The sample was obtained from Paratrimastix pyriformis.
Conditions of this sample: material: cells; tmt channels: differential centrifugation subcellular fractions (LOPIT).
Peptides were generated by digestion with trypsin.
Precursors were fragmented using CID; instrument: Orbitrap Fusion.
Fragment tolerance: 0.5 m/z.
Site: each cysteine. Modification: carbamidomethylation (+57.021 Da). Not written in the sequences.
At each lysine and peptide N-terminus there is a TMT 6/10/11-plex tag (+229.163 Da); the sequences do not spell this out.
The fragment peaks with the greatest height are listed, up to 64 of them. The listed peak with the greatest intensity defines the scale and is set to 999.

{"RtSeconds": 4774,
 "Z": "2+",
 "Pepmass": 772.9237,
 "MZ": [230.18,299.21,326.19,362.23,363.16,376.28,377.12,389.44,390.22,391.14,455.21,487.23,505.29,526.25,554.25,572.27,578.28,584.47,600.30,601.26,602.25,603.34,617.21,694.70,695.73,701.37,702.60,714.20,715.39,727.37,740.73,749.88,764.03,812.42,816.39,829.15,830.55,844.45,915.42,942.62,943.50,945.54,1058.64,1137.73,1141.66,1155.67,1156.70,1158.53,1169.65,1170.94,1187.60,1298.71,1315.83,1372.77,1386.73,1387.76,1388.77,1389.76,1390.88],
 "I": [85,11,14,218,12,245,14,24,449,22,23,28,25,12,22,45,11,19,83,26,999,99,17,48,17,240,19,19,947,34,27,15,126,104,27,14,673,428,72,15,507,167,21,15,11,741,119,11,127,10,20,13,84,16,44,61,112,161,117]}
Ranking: {"CPIDEVPEK": 0.99}
Formula: C62[13C]8H115N13[15N]2O21S; Explained intensity: 85%; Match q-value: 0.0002; Precursor neutral mass: 1543.833 Da; Stretches of unproven order: none
Interpreted peaks: [(602.25, "y3"), (715.39, "b4"), (1155.67, "y8"), (830.55, "y5"), (943.50, "b6"), (390.22, "b1"), (844.45, "b5"), (376.28, "y1"), (701.37, "y4"), (362.23, "a1"), (945.54, "y6"), (1169.65, "b8"), (764.03, "p-H2O^2"), (1156.70, "y8 iso1"), (812.42, "y5-H2O"), (603.34, "y3 iso1"), (600.30, "b3"), (915.42, "a6"), (572.27, "a3"), (487.23, "b2"), (816.39, "a5"), (601.26, "b3 iso1"), (505.29, "y2"), (391.14, "b1 iso1"), (1058.64, "y7"), (377.12, "y1 iso1")]